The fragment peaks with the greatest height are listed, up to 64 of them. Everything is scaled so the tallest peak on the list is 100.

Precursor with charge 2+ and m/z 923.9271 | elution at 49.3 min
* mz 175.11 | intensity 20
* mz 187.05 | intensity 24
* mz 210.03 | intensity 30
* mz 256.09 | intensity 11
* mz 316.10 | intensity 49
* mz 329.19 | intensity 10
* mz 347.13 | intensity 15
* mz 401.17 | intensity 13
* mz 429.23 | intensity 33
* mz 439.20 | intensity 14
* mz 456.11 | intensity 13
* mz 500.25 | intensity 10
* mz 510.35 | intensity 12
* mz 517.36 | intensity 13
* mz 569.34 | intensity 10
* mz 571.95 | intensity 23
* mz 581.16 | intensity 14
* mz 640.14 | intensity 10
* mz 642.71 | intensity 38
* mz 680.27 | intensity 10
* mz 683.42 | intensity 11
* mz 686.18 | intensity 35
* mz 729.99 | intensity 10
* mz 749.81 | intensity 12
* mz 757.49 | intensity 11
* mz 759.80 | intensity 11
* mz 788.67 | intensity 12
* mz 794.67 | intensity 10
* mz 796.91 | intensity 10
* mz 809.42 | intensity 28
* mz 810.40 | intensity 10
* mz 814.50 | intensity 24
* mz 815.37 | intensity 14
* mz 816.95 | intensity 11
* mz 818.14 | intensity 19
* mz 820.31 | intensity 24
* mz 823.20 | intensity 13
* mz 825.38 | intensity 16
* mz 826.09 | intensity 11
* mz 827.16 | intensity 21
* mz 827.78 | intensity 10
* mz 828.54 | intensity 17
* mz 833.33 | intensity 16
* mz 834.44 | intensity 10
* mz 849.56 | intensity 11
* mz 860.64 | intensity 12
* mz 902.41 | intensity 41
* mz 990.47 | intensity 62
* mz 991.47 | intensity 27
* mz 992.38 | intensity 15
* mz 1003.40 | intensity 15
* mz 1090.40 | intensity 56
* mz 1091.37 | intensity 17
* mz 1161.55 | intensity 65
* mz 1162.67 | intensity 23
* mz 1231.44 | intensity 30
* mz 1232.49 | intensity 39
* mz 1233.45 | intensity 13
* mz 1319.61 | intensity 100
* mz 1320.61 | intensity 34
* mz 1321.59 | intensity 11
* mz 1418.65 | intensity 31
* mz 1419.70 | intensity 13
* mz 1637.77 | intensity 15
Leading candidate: GEELVSAASTNYDAYTR
How sure: very strong
Modified residues: none; Elemental formula: C78H119N21O31; Calculated mass: 1845.8381 Da; Intensity explained: 50%; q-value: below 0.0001
Assignments: 175.11: y1, 187.05: b2, 316.10: b3, 401.17: a4, 429.23: b4, 439.20: y3, 500.25: a5, 510.35: y4, 581.16: y10++, 686.18: b7, 757.49: b8 or y14-H2O++, 902.41: y7, 1003.40: y8, 1090.40: y9, 1091.37: y9 13C, 1161.55: y10, 1162.67: y10 13C, 1232.49: y11, 1233.45: y11 13C, 1319.61: y12, 1320.61: y12 13C, 1418.65: y13, 1419.70: y13 13C

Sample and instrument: The digesting enzyme was trypsin. Fragment spectra were generated by HCD and measured on Orbitrap Fusion. Fragment m/z values are accurate only to about 0.5.